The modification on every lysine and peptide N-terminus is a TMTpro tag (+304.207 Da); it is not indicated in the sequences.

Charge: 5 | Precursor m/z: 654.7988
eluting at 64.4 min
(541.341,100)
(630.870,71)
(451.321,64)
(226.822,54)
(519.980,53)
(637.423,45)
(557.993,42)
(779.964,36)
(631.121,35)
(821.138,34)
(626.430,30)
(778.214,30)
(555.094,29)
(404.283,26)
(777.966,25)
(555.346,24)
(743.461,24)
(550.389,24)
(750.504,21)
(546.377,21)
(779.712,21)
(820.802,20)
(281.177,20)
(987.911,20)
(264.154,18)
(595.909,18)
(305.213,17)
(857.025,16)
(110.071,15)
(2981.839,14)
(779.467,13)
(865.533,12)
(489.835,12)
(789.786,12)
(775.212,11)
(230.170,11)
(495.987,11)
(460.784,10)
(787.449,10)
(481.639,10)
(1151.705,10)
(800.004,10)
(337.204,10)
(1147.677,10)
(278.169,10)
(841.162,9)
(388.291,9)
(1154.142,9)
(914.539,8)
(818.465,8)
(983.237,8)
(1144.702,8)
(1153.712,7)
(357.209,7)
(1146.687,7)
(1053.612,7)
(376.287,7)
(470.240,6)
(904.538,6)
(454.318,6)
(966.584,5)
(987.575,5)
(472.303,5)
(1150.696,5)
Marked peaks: [(451.321, "y1"), (550.389, "y2"), (637.423, "y3"), (750.504, "y4"), (865.533, "y5"), (966.584, "y6"), (1053.612, "y7"), (743.461, "y8²⁺"), (800.004, "y9²⁺"), (857.025, "y10²⁺"), (914.539, "y11²⁺"), (404.283, "b1"), (454.318, "b3²⁺"), (489.835, "b4²⁺"), (546.377, "b5²⁺"), (595.909, "b6²⁺"), (481.639, "b8³⁺"), (779.467, "b9²⁺"), (519.980, "b9³⁺"), (557.993, "b10³⁺"), (376.287, "a1"), (110.071, "Imm-H"), (305.213, "cleaved tag")]
Sequence: VKAALVDHDNIKSTDISVK
Posterior probability: 99%
Modifications: only the fixed ones
Molecular formula: C121[13C]28H253N29[15N]8O42
Theoretical neutral mass: 3268.9501 Da
Precursor error: +2.3 ppm
Matched intensity: 38%
Backbone bonds with an ion: 16 of 18
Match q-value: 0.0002
Order taken from the database: K2-A3, D7-H8

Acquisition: The proteins were cleaved with trypsin. Tandem mass spectra were obtained on Orbitrap Fusion Lumos.